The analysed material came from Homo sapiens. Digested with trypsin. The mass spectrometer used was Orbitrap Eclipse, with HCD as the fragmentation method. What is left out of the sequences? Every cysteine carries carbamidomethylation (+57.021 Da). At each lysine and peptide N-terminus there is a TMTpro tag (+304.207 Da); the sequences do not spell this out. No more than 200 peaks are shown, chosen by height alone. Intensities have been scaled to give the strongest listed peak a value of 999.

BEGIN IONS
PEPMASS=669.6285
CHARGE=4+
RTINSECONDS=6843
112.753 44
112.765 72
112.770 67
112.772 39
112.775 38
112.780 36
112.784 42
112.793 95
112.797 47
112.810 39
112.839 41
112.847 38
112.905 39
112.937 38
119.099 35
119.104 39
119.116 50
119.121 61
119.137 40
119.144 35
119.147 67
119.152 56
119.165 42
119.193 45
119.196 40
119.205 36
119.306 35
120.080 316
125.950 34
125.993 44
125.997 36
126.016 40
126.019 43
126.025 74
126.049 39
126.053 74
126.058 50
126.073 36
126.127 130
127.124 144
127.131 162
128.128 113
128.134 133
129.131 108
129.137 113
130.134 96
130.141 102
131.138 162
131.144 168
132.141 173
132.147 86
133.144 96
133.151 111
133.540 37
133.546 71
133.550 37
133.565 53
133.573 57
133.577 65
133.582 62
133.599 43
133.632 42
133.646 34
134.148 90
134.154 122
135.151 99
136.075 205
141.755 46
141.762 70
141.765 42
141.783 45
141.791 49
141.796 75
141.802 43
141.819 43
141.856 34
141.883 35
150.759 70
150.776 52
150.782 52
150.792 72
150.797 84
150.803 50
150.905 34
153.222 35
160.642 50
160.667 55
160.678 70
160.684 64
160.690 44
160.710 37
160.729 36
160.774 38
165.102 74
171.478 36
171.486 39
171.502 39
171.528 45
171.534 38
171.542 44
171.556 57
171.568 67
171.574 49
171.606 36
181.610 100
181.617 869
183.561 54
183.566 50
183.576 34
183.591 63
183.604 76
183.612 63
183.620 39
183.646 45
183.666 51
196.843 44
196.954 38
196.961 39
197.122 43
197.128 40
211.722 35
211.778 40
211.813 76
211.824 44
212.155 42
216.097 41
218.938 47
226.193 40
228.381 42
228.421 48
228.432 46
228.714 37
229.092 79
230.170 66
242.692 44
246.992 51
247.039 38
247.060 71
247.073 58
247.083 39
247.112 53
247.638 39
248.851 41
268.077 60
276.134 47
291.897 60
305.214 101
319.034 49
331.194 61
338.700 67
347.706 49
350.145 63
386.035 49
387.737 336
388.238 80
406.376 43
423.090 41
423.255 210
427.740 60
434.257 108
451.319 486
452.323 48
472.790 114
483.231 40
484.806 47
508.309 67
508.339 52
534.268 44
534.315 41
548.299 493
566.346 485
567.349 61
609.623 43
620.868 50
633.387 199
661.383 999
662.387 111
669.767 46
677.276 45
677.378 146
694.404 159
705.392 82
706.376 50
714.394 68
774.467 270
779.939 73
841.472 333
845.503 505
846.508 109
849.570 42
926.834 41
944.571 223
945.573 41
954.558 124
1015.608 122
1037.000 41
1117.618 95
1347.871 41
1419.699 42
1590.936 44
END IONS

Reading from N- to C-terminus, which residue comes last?
Lysine, K.

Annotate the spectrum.
120.08 -> immonium F, 126.13 -> reporter ion, 127.12 -> reporter ion, 127.13 -> reporter ion, 128.13 -> reporter ion, 128.13 -> reporter ion, 129.13 -> reporter ion, 129.14 -> reporter ion, 130.13 -> reporter ion, 130.14 -> reporter ion, 131.14 -> reporter ion, 131.14 -> reporter ion, 132.14 -> reporter ion, 132.15 -> reporter ion, 133.14 -> reporter ion, 133.15 -> reporter ion, 134.15 -> reporter ion, 134.15 -> reporter ion, 135.15 -> reporter ion, 136.08 -> immonium Y, 216.10 -> int(TN), 229.09 -> int(NN), 276.13 -> int(FQ), 305.21 -> whole tag, 338.70 -> y3-H2O^2+, 347.71 -> y3^2+, 434.26 -> b1, 451.32 -> y1, 452.32 -> y1 isotope, 548.30 -> b2, 566.35 -> y2, 567.35 -> y2 isotope, 633.39 -> a3, 661.38 -> b3, 662.39 -> b3 isotope, 677.38 -> y3-NH3, 694.40 -> y3, 774.47 -> b4, 841.47 -> y4, 845.50 -> b5, 846.51 -> b5 isotope, 944.57 -> b6, 945.57 -> b6 isotope, 954.56 -> y5, 1015.61 -> b7, 1117.62 -> y6

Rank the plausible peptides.
ENIIAVATTNNLYIFQDK [99%]

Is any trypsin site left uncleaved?
Missed cleavages: none.

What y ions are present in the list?
y1, y2, y3, y4, y5 and y6.

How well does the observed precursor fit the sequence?
Calculation gives m/z 669.6280, hence an error of +0.8 ppm.